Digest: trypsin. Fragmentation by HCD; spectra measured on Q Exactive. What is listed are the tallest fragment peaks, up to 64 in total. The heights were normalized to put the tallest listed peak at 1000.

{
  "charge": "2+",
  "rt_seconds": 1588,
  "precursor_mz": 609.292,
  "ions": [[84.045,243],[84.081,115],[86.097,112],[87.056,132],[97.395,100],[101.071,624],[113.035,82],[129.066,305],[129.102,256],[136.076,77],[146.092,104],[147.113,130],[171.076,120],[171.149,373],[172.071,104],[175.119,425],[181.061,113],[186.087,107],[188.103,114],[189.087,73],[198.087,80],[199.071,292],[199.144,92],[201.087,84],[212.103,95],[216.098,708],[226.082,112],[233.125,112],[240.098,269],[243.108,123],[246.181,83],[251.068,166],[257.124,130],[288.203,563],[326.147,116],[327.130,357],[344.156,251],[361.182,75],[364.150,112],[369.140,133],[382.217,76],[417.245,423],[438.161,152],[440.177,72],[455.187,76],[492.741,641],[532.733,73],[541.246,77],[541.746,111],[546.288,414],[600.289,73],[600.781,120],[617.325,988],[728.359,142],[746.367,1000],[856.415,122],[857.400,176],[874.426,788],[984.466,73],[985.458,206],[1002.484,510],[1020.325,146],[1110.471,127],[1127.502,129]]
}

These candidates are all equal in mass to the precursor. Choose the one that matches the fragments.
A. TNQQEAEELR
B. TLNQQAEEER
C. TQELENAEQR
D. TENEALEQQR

A
The b and y ions that match come to 10 for A, 1 for B, 1 for C and 1 for D.

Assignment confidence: very high, 99%
Fragment annotation:
Imm-E-H2O: 84.05
Imm-L/I: 86.10
Imm-N: 87.06
Imm-Q: 101.07
y1: 175.12
a2: 188.10
b2-H2O: 198.09
b2-NH3: 199.07
int(EA): 201.09
b2: 216.10
int(NQ): 243.11
int(QQ): 257.12
y2: 288.20
b3-H2O: 326.15
b3-NH3: 327.13
b3: 344.16
y3: 417.25
b4-NH3: 455.19
y8-H2O(2+): 492.74
y4: 546.29
precursor-H2O(2+): 600.29
precursor-NH3(2+): 600.78
y5: 617.33
y6-H2O: 728.36
y6: 746.37
y7-H2O: 856.42
y7-NH3: 857.40
y7: 874.43
y8-H2O: 984.47
y8-NH3: 985.46
y8: 1002.48